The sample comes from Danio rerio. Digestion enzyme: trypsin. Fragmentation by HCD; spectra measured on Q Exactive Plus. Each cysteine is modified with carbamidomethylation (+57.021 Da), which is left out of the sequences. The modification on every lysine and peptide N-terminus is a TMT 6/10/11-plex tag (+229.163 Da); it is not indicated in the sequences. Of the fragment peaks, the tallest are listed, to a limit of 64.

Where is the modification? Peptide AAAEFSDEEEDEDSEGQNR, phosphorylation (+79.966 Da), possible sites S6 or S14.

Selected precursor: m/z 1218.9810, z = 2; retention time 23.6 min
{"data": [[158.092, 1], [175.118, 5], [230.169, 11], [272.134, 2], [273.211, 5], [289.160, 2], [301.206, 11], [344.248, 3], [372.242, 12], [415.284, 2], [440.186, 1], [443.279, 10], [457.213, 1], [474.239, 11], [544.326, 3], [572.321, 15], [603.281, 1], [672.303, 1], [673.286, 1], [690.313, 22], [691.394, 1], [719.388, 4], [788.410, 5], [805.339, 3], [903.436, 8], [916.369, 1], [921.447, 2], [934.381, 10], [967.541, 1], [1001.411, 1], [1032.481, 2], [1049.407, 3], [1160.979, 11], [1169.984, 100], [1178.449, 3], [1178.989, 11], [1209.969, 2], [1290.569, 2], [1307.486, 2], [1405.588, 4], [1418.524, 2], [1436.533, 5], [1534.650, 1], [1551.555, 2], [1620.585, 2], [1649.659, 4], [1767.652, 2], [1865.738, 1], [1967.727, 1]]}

Site assignment: S6 (AAAEFS[Phospho]DEEEDEDSEGQNR). The signal assigned to y6 at 690.313, y8 at 934.381 and y12 at 1436.533 is compatible with S6 and not with S14.

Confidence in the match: 99%
Fragment assignments: [(158.09, "y1-NH3"), (175.12, "y1"), (230.17, "whole tag"), (272.13, "y2-NH3"), (273.21, "a1"), (289.16, "y2"), (301.21, "b1"), (344.25, "a2"), (372.24, "b2"), (415.28, "a3"), (443.28, "b3"), (457.21, "y4-NH3"), (474.24, "y4"), (544.33, "a4"), (572.32, "b4"), (603.28, "y5"), (672.30, "y6-H2O"), (673.29, "y6-NH3"), (690.31, "y6"), (691.39, "a5"), (719.39, "b5"), (788.41, "b6-H3PO4"), (805.34, "y7"), (903.44, "b7-H3PO4"), (916.37, "y8-H2O"), (934.38, "y8"), (1001.41, "b7"), (1032.48, "b8-H3PO4"), (1049.41, "y9"), (1169.98, "prec-H3PO4(2+)"), (1178.45, "y10"), (1209.97, "prec-H2O(2+)"), (1290.57, "b10-H3PO4"), (1307.49, "y11"), (1405.59, "b11-H3PO4"), (1418.52, "y12-H2O"), (1436.53, "y12"), (1551.56, "y13"), (1620.59, "y14-H3PO4"), (1649.66, "b13-H3PO4"), (1767.65, "y15-H3PO4"), (1865.74, "b15-H3PO4"), (1967.73, "y17-H3PO4")]